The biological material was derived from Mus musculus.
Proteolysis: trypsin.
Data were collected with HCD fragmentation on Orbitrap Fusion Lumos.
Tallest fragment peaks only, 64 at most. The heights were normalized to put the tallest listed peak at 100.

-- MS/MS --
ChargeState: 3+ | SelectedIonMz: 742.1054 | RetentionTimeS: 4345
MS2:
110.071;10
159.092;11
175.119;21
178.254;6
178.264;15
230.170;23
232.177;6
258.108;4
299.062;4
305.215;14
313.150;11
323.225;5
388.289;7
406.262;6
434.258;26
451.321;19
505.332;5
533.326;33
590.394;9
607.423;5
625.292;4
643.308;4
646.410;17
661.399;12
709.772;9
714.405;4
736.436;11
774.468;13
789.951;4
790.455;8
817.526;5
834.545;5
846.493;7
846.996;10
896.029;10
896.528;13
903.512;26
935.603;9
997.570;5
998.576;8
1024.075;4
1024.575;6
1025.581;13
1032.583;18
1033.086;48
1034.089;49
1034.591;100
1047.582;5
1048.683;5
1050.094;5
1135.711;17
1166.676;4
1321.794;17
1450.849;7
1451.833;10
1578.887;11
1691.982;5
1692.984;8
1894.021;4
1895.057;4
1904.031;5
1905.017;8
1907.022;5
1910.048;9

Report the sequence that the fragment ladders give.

Converting the precursor at m/z 742.1054 (3+) to neutral mass gives 2223.294 Da.

Starting from water plus a proton (19.018), the y series reads from the C-terminus:
y1 175.119: +156.101 = R
y2 607.423: +432.304 = K(+304.21)
y4 834.545: +227.122 = perhaps A + R, or L/I + N, or Q + V (order unknown)
y5 935.603: +101.058 = T
y6 1048.683: +113.080 = L/I
y7 1135.711: +87.028 = S
y8 1321.794: +186.083 = W
y9 1450.849: +129.055 = E
y11 1691.982: +241.133 = perhaps L/I + Q (order unknown)
MH+ - last y ion: 532.32 = perhaps D + L/I, or E + V, or M + P, after taking off the terminal +304.21 (order unknown)

b series from the N-terminal end, starting value H+ (1.007):
b1 434.258: +433.251 = E with the terminal +304.21
b2 533.326: +99.068 = V
b3 646.410: +113.084 = L/I
b4 774.468: +128.058 = Q
b5 903.512: +129.044 = E

The steps fix (+304.21)-EVLQEWSLT{227.122}K(+304.21)R, where a mass stands for residues that they leave open. Any L could be I.

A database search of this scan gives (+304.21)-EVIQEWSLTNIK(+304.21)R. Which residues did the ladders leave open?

227.122 Da is NI, whose residues add up to 227.127.
Peptide mass: 2223.287 Da (calculated).

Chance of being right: 99%
Fragment annotation: {"159.092": "immonium W", "175.119": "y1", "305.215": "cleaved tag", "406.262": "a1", "434.258": "b1", "505.332": "a2", "533.326": "b2", "590.394": "y2-NH3", "607.423": "y2", "646.410": "b3", "661.399": "y8^2", "774.468": "b4", "789.951": "y10^2", "790.455": "y10^2+i", "817.526": "y4-NH3", "834.545": "y4", "846.493": "y11^2", "846.996": "y11^2+i", "896.029": "y12^2", "896.528": "y12^2+i", "903.512": "b5", "935.603": "y5", "1048.683": "y6", "1135.711": "y7", "1321.794": "y8", "1450.849": "y9", "1578.887": "y10", "1691.982": "y11", "1692.984": "y11+i"}